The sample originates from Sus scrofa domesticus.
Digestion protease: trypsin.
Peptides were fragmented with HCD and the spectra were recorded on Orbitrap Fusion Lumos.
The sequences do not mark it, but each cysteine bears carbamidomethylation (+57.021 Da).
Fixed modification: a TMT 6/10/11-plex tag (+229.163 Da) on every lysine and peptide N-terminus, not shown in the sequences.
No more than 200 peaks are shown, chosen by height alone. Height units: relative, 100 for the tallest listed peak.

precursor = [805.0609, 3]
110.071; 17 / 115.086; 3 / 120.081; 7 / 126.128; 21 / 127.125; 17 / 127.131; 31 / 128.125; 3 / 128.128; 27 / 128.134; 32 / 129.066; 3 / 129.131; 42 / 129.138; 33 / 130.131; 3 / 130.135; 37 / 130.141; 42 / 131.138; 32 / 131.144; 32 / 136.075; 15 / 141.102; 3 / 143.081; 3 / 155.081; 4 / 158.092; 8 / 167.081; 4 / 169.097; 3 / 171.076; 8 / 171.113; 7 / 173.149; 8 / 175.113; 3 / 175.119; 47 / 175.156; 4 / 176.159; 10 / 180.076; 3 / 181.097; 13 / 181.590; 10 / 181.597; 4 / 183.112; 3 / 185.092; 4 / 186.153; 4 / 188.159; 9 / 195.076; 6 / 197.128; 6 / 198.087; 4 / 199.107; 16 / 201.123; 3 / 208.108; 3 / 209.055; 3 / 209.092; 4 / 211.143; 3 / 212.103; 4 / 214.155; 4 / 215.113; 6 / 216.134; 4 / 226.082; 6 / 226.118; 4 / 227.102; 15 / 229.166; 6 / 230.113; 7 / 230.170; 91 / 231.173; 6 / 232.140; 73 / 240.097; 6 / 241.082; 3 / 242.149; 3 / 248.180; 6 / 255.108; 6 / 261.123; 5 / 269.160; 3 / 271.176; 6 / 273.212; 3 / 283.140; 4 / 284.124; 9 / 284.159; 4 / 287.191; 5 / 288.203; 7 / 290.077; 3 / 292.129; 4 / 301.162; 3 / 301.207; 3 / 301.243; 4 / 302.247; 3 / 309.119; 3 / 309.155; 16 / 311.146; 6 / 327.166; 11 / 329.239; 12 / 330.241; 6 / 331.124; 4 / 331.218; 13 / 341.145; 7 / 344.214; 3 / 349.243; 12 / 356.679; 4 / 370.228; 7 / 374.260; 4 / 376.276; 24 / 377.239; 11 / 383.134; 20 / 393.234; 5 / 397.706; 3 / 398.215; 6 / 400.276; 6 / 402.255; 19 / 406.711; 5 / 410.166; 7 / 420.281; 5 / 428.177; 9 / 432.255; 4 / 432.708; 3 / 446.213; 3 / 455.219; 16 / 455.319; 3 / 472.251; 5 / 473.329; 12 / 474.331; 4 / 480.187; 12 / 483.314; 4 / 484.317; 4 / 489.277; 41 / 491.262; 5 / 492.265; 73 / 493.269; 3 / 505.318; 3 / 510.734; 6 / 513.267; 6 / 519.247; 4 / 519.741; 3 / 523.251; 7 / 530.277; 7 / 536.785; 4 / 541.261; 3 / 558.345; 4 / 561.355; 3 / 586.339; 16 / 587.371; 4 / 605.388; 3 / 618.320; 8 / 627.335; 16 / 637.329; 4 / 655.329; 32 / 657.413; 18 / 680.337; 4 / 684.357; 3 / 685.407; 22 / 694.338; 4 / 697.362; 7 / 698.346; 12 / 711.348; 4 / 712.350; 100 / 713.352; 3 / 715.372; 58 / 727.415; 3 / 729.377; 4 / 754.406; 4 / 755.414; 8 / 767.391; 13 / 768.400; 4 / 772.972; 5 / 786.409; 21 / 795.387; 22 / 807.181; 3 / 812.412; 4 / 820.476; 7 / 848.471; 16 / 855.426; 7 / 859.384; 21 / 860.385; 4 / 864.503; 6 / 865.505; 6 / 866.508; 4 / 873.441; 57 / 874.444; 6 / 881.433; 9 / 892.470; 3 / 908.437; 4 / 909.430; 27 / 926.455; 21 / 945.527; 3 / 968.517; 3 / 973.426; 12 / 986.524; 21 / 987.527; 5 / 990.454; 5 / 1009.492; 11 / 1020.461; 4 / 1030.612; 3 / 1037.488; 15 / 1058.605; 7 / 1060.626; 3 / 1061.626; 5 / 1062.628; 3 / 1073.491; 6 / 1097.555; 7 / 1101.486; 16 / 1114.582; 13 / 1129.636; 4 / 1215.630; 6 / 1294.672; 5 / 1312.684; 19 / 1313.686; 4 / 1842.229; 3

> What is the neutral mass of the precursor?
Subtract 1.00728 from the m/z and multiply the result by 3: 2412.161 Da.

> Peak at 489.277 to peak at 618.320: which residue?
The spacing of 129.043 matches glutamate (E), whose residue mass is 129.043.

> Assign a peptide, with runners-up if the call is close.
FDYGM(+15.99)NQPTQLSAPEGGSIR, very strong, 99%

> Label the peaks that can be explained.
* 712.350 = b4
* 230.170 = tag ion
* 492.265 = b2
* 715.372 = y7
* 873.441 = y9
* 175.119 = y1
* 130.141 = reporter
* 129.131 = reporter
* 489.277 = y5
* 130.135 = reporter
* 129.138 = reporter
* 131.144 = reporter
* 128.134 = reporter
* 131.138 = reporter
* 655.329 = b3
* 127.131 = reporter
* 128.128 = reporter
* 909.430 = b6-CH4SO
* 795.387 = b5-CH4SO
* 986.524 = y10
* 126.128 = reporter
* 859.384 = b5
* 786.409 = y8
* 1312.684 = y13
* 127.125 = reporter
* 309.155 = internal-QPT-H2O
* 1101.486 = b7
* 199.107 = internal-PT
* 627.335 = a3
* 1037.488 = b7-CH4SO
* 227.102 = internal-PE
* 136.075 = immonium Y
* 181.097 = internal-PT-H2O
* 1114.582 = y11
* 698.346 = y7-NH3
* 349.243 = a1
* 973.426 = b6
* 327.166 = internal-QPT
* 377.239 = b1
* 428.177 = internal-PEGGS
* 284.124 = internal-PEG
* 618.320 = y6
* 158.092 = y1-NH3
* 120.081 = immonium F
* 171.113 = internal-PT-CO
* 1097.555 = y11-NH3
* 230.113 = internal-TQ
* 288.203 = y2
* 697.362 = y7-H2O
* 341.145 = internal-PEGG
* 855.426 = y9-H2O
* 1215.630 = y12
* 231.173 = tag ion iso1
* 874.444 = y9 iso1
* 271.176 = y2-NH3
* 1073.491 = a7
* 1294.672 = y13-H2O
* 472.251 = y5-NH3
* 987.527 = y10 iso1
* 214.155 = internal-QL-CO
* 694.338 = b4-H2O
* 331.124 = internal-EGGS
* 209.092 = internal-PE-H2O
* 212.103 = internal-TQ-H2O
* 226.118 = internal-QP
* 432.255 = y4
* 1313.686 = y13 iso1
* 860.385 = b5 iso1
* 141.102 = internal-AP-CO
* 242.149 = internal-QL
* 169.097 = internal-AP
* 183.112 = internal-LS-H2O
* 713.352 = b4 iso1
* 968.517 = y10-H2O
* 684.357 = a4
* 128.125 = reporter
* 541.261 = internal-PEGGSI
* 201.123 = internal-LS
* 130.131 = reporter
* 493.269 = b2 iso1

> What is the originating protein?
Ig-like domain-containing protein (A0A8D1V5U6), residues 34 to 53; the same sequence is also encoded elsewhere (other genes: 2).

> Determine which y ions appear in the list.
y1, y2, y4, y5, y6, y7, y8, y9, y10, y11, y12 and y13.